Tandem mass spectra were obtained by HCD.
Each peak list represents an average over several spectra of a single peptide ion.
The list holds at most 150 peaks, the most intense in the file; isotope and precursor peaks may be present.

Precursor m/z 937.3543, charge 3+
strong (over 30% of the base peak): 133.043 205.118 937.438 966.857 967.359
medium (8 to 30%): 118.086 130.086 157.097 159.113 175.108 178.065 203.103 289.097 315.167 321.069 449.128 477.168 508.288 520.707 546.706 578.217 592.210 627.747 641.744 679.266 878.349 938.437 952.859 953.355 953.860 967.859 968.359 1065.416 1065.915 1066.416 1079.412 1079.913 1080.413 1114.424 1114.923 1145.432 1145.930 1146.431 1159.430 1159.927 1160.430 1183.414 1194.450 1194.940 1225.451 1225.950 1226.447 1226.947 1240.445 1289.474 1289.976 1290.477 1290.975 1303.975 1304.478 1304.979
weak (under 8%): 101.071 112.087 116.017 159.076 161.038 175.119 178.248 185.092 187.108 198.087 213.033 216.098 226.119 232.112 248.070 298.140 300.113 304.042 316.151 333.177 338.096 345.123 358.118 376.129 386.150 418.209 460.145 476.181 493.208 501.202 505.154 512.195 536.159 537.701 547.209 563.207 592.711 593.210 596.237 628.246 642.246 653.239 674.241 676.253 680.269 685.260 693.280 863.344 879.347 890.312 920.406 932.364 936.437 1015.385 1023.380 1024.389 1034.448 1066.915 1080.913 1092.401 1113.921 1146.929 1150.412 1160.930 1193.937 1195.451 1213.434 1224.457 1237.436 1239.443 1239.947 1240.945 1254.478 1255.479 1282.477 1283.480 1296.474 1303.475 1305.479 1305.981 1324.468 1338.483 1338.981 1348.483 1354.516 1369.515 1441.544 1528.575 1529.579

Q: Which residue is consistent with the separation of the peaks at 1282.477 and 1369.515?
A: Gap of 87.038 observed, consistent with residue mass 87.032 for serine (S).

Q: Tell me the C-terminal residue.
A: That is valine (V).

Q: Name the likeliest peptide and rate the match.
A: TTC[Carbamidomethyl]C[Carbamidomethyl]RPSC[Carbamidomethyl]C[Carbamidomethyl]VSSC[Carbamidomethyl]C[Carbamidomethyl]RPQC[Carbamidomethyl]C[Carbamidomethyl]QSV
Probability: 99%

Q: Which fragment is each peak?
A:
101.071 → immonium Q
112.087 → immonium R-NH3
118.086 → y1
133.043 → immonium C(cam)
175.108 → a2
185.092 → b2-H2O
187.108 → y2-H2O
198.087 → QS-H2O internal
203.103 → b2
205.118 → y2
216.098 → QS internal
226.119 → PQ internal
248.070 → SC[Carbamidomethyl] internal
289.097 → QC[Carbamidomethyl] internal
315.167 → y3-H2O
316.151 → y3-NH3
321.069 → C[Carbamidomethyl]C[Carbamidomethyl] internal
333.177 → y3
345.123 → b3-H2O
358.118 → C[Carbamidomethyl]QS-H2O internal
376.129 → C[Carbamidomethyl]QS internal
386.150 → PQC[Carbamidomethyl] internal
449.128 → QC[Carbamidomethyl]C[Carbamidomethyl] internal
476.181 → y4-NH3
477.168 → C[Carbamidomethyl]C[Carbamidomethyl]R internal
493.208 → y4
505.154 → b4-H2O
512.195 → b8²⁺
536.159 → C[Carbamidomethyl]C[Carbamidomethyl]QS internal
578.217 → TC[Carbamidomethyl]C[Carbamidomethyl]R internal
592.210 → b9²⁺
592.711 → b9²⁺+i
593.210 → b9²⁺+2i
641.744 → b10²⁺
642.246 → b10²⁺+i
653.239 → y5
674.241 → PQC[Carbamidomethyl]C[Carbamidomethyl]Q internal
676.253 → b11-H2O²⁺
679.266 → b5
680.269 → b5+i
685.260 → b11²⁺
863.344 → b7
878.349 → y7
879.347 → y7+i
966.857 → b15²⁺
967.359 → b15²⁺+i
967.859 → b15²⁺+2i
968.359 → b15²⁺+3i
1015.385 → b16²⁺
1023.380 → b8
1024.389 → b8+i
1034.448 → y8
1079.412 → b17²⁺
1079.913 → b17²⁺+i
1080.413 → b17²⁺+2i
1080.913 → b17²⁺+3i
1150.412 → b18-H2O²⁺
1159.430 → b18²⁺
1159.927 → b18²⁺+i
1160.430 → b18²⁺+2i
1160.930 → b18²⁺+3i
1183.414 → b9
1224.457 → y19²⁺
1239.443 → b19²⁺
1239.947 → b19²⁺+i
1240.445 → b19²⁺+2i
1240.945 → b19²⁺+3i
1254.478 → a10
1255.479 → a10+i
1282.477 → b10
1283.480 → b10+i
1303.475 → b20²⁺
1303.975 → b20²⁺+i
1304.478 → b20²⁺+2i
1304.979 → b20²⁺+3i
1338.483 → b21-NH3²⁺
1338.981 → b21-NH3²⁺+i
1354.516 → y10
1369.515 → b11
1441.544 → y11
1528.575 → y12
1529.579 → y12+i

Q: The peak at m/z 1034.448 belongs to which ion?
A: The ion observed at m/z 1034.448 is y8. It represents the last 8 residues (RPQCCQSV), charge 1+.

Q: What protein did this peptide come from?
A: Keratin-associated protein 4-2 (KRTAP4-2, Q9BYR5), residues 33 to 54 (other genes whose proteins hold it: 3).

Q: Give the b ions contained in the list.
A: b2, b5, b7, b8, b9, b10, b11, b15, b16, b17, b18, b19 and b20.

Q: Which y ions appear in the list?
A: y1, y2, y3, y4, y5, y7, y8, y10, y11, y12 and y19.